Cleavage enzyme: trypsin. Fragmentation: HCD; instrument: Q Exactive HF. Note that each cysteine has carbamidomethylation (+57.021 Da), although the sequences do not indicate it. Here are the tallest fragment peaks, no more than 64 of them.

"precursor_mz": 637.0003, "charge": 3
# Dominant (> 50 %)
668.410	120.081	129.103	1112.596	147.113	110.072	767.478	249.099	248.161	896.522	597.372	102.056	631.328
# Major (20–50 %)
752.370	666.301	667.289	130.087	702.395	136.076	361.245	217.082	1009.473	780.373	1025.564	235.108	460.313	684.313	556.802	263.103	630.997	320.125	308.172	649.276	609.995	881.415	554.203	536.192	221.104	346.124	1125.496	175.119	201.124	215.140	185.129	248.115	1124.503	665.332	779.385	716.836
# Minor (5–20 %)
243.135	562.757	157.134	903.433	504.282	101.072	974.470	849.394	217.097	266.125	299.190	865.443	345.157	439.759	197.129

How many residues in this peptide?
It has 17 residues.

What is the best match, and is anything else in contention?
QHM[Oxidation]GTLLSEEVAHVLTK
Posterior probability: 99%

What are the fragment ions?
a1: 101.072
Imm-E: 102.056
Imm-H: 110.072
y1-H2O: 129.103
y1-NH3: 130.087
y1: 147.113
internal TL-H2O: 197.129
internal LS: 201.124
internal TL: 215.140
internal SE: 217.082
b2-H2O: 248.115
y2: 248.161
b2-NH3: 249.099
b2: 266.125
y5 2+: 299.190
internal VAH: 308.172
internal SEE: 346.124
y3: 361.245
y8-H2O 2+: 439.759
y4: 460.313
y9-H2O 2+: 504.282
b5-NH3: 554.203
y10 2+: 556.802
b10-H2O 2+: 562.757
y5: 597.372
precursor-H2O 3+: 630.997
precursor-NH3 3+: 631.328
b6-H2O: 666.301
b6-NH3: 667.289
y6: 668.410
b6: 684.313
b13-NH3 2+: 716.836
y7: 767.478
b7-H2O: 779.385
b7-NH3: 780.373
y8: 896.522
y9: 1025.564
y10: 1112.596
b10-H2O: 1124.503
b10-NH3: 1125.496
Apparently also in the isolation window: FDGAEGSWFQK (2+, m/z 636.29): b2 263.103, b3 320.125, y6 752.370, y7 881.415, y9 1009.473